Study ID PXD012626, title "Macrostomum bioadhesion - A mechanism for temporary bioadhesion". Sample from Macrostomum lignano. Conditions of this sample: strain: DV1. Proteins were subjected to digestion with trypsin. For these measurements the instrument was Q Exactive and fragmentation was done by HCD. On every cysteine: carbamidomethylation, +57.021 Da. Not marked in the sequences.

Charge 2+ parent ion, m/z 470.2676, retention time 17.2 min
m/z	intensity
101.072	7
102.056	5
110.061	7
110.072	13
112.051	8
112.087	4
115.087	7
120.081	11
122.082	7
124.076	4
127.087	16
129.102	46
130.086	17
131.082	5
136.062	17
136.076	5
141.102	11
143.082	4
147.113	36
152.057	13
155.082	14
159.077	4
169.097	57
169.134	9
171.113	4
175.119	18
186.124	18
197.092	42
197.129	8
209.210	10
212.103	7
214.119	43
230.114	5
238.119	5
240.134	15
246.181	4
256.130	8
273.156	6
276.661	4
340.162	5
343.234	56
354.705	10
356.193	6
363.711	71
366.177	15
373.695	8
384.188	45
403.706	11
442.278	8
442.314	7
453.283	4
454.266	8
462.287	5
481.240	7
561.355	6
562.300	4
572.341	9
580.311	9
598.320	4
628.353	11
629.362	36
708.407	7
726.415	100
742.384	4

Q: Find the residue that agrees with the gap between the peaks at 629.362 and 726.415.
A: With a residue mass of 97.053, proline (P) matches the gap of 97.053.

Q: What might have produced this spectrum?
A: {"VNPGTQPVK": "99%"}

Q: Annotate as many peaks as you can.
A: immonium Q = 101.072; int(PG-28) = 127.087; y1-18 = 129.102; y1-17 = 130.086; int(GT-28) = 131.082; y1 = 147.113; int(PG) = 155.082; int(GT) = 159.077; int(PV-28) = 169.134; a2 = 186.124; b2-17 = 197.092; int(PV) = 197.129; int(NP) = 212.103; b2 = 214.119; int(TQ) = 230.114; int(PGT-18) = 238.119; y2 = 246.181; int(PGT) = 256.130; y3 = 343.234; y7-18^2 = 354.705; y7^2 = 363.711; int(PGTQ) = 384.188; y4-18 = 453.283; y4-17 = 454.266; int(PGTQP) = 481.240; y5 = 572.341; int(PGTQPV) = 580.311; y6 = 629.362; y7-18 = 708.407; y7 = 726.415